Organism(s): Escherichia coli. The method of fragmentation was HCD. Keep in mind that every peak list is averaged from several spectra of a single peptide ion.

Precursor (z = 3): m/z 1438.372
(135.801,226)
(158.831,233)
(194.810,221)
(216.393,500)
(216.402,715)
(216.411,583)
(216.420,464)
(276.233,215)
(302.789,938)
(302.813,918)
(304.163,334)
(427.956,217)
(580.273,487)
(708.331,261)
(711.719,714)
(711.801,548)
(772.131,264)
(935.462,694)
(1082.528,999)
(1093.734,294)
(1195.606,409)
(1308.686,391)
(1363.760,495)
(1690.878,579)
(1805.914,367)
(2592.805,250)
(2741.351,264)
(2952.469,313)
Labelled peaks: y2 = 304.163; y4 = 580.273; y5 = 708.331; y7 = 935.462; y8 = 1082.528; y9 = 1195.606; y10 = 1308.686; y14 = 1690.878; y15 = 1805.914
Top hit: LTEDETLEQAYDIFLELAADNLDPADVLLFNLQFEER - 0.90
Bond coverage: 9 of 36